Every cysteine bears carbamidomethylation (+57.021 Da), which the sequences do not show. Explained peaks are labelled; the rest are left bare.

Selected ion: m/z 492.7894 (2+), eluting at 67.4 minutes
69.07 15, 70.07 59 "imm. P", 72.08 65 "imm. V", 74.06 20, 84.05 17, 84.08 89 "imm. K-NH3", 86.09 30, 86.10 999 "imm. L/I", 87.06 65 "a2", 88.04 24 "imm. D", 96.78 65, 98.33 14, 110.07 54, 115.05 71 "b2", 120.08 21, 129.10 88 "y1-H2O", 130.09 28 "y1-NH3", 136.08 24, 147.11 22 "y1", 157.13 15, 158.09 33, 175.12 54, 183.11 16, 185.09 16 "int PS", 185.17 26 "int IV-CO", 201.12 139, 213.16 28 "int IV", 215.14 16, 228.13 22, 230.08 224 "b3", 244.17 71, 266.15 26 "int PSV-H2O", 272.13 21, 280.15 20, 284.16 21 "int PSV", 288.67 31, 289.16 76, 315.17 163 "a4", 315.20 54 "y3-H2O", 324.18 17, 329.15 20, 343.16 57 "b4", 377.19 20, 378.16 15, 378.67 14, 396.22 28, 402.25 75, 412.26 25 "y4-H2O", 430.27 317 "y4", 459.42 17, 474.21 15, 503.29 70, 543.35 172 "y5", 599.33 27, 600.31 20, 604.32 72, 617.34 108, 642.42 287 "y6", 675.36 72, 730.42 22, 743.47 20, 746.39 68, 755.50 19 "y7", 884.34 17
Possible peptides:
#1 GGDIVLPSVK | 0.99
Mods: none | Elemental formula: C44H77N11O14 | Source protein: Probable flavodoxin 2 (ykuP, O34589) | Residues: 114-123 | Species: Bacillus subtilis | Order not shown by the fragments: P7-V9

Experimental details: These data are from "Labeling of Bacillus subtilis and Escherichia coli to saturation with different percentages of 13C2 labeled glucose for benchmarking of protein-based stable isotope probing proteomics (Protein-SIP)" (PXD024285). The study covers Escherichia coli and Bacillus subtilis subsp. subtilis 6051-HGW. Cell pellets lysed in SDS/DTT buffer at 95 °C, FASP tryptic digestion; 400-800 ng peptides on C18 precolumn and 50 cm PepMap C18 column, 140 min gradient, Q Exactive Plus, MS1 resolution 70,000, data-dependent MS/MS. Experimental condition: strain: ATCC 6051; material: cells; medium: Bacillus minimal medium with glucose; treatment: glucose-2-13C labeling; dose: 0% 13C2 glucose (natural abundance). Enzymatic digestion was performed using trypsin. Run on Q Exactive Plus, fragmented with HCD.